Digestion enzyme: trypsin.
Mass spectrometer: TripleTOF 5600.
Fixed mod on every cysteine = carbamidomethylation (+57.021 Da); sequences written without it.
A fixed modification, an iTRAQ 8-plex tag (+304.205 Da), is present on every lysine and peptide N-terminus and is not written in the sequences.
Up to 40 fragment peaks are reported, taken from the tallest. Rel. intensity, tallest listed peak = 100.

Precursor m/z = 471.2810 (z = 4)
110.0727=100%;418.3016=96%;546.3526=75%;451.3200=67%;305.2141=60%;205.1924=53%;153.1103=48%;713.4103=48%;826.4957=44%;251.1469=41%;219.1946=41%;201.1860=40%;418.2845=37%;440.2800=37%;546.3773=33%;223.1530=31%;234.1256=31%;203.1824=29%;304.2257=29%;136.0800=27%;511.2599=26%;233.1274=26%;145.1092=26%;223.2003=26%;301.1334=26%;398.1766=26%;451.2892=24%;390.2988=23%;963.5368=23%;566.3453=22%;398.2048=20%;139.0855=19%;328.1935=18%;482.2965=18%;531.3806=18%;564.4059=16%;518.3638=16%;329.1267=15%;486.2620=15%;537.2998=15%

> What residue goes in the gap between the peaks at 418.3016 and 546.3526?
The gap amounts to 128.0510; the matching residue is glutamine (Q) at residue mass 128.0586.

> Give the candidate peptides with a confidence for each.
#1 LQLPYHLFDK (0.99)

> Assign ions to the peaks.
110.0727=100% imm(H);418.3016=96% b1;546.3526=75% b2;451.3200=67% y1;305.2141=60% cleaved tag;205.1924=53% none;153.1103=48% none;713.4103=48% y3;826.4957=44% y4;251.1469=41% none;219.1946=41% none;201.1860=40% none;418.2845=37% none;440.2800=37% none;546.3773=33% none;223.1530=31% none;234.1256=31% none;203.1824=29% none;304.2257=29% none;136.0800=27% none;511.2599=26% none;233.1274=26% none;145.1092=26% none;223.2003=26% none;301.1334=26% none;398.1766=26% none;451.2892=24% none;390.2988=23% a1;963.5368=23% none;566.3453=22% y2;398.2048=20% none;139.0855=19% none;328.1935=18% none;482.2965=18% none;531.3806=18% none;564.4059=16% none;518.3638=16% a2;329.1267=15% none;486.2620=15% none;537.2998=15% none

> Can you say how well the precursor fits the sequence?
The error is -1.3 ppm, given a calculated m/z of 471.2816.